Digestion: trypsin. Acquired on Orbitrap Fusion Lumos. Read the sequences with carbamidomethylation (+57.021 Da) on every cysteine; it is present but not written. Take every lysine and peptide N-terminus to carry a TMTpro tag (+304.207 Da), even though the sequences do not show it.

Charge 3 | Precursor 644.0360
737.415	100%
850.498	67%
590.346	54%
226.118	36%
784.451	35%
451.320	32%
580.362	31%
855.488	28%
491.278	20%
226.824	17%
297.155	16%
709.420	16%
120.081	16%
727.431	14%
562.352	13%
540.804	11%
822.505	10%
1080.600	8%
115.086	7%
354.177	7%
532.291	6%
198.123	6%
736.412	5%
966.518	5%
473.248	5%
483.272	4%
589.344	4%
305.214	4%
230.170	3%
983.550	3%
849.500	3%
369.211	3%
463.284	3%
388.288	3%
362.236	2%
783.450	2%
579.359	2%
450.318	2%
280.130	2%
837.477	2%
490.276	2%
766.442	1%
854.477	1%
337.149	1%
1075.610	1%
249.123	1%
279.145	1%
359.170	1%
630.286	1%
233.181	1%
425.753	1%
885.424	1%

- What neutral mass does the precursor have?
  M = (m/z − 1.00728) × 3 = 1929.086 Da.

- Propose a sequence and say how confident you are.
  {"GEVFLPQAGFEK": "confident"}

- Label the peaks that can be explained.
  * 120.08 = immonium F
* 198.12 = int(PQ-28)
* 226.12 = int(PQ)
* 297.16 = int(PQA)
* 305.21 = whole tag
* 354.18 = int(PQAG)
* 362.24 = b1
* 451.32 = y1
* 463.28 = a2
* 483.27 = y6-18^2
* 491.28 = b2
* 532.29 = y7-17^2
* 540.80 = y7^2
* 562.35 = a3
* 580.36 = y2
* 590.35 = b3
* 630.29 = int(PQAGFE)
* 709.42 = y3-18
* 727.43 = y3
* 737.42 = b4
* 766.44 = y4-18
* 784.45 = y4
* 822.51 = a5
* 837.48 = y5-18
* 850.50 = b5
* 855.49 = y5
* 966.52 = y6-17
* 983.55 = y6
* 1075.61 = b7
* 1080.60 = y7